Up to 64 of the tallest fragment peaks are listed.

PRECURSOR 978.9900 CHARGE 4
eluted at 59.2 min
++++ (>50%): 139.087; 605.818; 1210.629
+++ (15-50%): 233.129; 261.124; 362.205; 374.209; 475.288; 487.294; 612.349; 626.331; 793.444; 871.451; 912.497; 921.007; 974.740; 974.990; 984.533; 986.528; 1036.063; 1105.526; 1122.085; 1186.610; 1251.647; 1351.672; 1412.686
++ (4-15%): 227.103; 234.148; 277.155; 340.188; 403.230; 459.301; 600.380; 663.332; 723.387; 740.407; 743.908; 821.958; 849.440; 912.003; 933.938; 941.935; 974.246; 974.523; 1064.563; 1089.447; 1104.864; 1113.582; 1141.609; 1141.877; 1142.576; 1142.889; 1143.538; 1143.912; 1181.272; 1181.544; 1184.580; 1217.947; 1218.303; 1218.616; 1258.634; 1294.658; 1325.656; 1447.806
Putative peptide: [Acetyl]-PYLLISTQIRMEVGPTMVGDEQSDPELMQHLGASK
ID confidence: strong, 90%
Close rivals: none close
Modifications: acetylation on the N-terminus | Chemical formula: C169H274N44O56S3 | Mass error: +5.1 ppm | Neutral mass: 3911.931 Da | Stretches of unproven order: Y2-Q22, G32-A33, S34-K35
Assignments: 234.148 y2 +SK, 362.205 y4 +GA, 475.288 y5 +L, 612.349 y6 +H, 740.407 y7 +Q, 871.451 y8 +M, 984.533 y9 +L, 1113.582 y10 +E, 1210.629 y11 +P, 605.818 y11^2, 1325.656 y12 +D, 663.332 y12^2, 1412.686 y13 +S, 1258.634 y34^3, 1294.658 b23^2, 1184.580 b31^3, 723.387 y7-NH3, 912.497 b16-H2O^2, 974.740 prec-NH3^4, 340.188 PEL internal, 974.990 prec-NH3^4 13C

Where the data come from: Material from Homo sapiens was analysed. Proteins were digested with trypsin. Method used for fragmentation: HCD.